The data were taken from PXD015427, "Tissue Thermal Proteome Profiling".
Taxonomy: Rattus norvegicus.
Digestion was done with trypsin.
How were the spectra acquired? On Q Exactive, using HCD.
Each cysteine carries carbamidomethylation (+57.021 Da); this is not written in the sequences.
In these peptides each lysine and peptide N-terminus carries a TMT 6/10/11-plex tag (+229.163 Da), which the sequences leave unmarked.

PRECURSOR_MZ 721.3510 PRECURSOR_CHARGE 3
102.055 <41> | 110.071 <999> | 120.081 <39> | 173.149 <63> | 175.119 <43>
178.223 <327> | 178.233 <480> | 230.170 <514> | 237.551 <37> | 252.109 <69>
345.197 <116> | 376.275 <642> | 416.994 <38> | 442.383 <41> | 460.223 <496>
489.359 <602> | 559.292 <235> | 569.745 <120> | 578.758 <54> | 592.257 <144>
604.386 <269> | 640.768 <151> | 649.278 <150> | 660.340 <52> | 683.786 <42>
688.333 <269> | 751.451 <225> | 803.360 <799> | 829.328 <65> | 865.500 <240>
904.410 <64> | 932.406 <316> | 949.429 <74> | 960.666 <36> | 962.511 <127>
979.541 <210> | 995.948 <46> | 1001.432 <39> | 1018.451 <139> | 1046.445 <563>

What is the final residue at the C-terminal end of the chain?
Lysine (K)

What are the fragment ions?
{"376.275": "y1", "489.359": "y2", "604.386": "y3", "751.451": "y4", "865.500": "y5", "979.541": "y6", "345.197": "b1", "460.223": "b2", "559.292": "b3", "688.333": "b4", "803.360": "b5", "932.406": "b6", "1046.445": "b7", "592.257": "b8++", "649.278": "b9++", "962.511": "y6-NH3", "640.768": "b9-NH3++", "660.340": "a4", "904.410": "a6", "1018.451": "a7", "252.109": "NH internal", "102.055": "immonium E", "110.071": "immonium H", "120.081": "immonium F", "230.170": "tag ion"}

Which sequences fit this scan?
DDVEDENHNNFDIK
Match confidence: 99%

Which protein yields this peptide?
HORMA domain-containing protein 1 (Hormad1, D3ZWE7), residues 259 to 272.